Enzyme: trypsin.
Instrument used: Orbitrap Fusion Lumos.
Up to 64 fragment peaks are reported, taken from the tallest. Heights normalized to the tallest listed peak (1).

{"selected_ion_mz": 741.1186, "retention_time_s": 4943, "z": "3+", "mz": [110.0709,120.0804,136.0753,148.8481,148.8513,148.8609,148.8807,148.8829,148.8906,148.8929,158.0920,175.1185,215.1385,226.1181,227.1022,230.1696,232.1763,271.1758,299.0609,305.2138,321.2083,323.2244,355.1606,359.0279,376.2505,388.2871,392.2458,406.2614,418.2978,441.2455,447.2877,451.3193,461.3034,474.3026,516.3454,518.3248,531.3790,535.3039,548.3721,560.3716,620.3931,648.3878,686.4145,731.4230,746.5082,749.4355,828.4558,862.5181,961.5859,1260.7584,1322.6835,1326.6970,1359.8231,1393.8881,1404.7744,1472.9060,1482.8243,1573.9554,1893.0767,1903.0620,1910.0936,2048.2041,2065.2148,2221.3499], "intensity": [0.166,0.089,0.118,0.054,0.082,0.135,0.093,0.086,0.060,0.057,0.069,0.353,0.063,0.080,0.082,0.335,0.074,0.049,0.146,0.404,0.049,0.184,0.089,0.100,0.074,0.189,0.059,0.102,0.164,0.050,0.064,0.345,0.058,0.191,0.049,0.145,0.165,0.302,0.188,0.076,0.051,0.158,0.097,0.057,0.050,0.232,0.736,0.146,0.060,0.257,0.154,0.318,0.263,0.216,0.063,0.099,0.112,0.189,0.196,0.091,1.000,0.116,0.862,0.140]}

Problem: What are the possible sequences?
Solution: [TMTpro]-TEITIVK[TMTpro]PQESVLR
Confidence in the match: secure

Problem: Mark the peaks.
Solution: y1-NH3 = 158.09; y1 = 175.12; y2-NH3 = 271.18; tag ion = 305.21; PQE internal = 355.16; b1 = 406.26; y4 = 474.30; b2 = 535.30; a3 = 620.39; b3 = 648.39; b4-H2O = 731.42; TIVK[TMTpro] internal = 746.51; b4 = 749.44; y7 = 828.46; b5 = 862.52; b6 = 961.59; y8 = 1260.76; y9 = 1359.82; b7 = 1393.89; y10 = 1472.91; y11 = 1573.96; precursor = 2221.35

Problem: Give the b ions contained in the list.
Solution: b1, b2, b3, b4, b5, b6 and b7.

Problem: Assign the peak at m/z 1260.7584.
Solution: mz=1260.7584; ion=y8; description=the last 8 residues (KPQESVLR), charge 1+

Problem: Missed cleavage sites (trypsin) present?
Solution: Missed cleavages: none.

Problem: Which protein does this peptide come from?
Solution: Septin-9 (Septin9, Q80UG5), residues 151 to 164.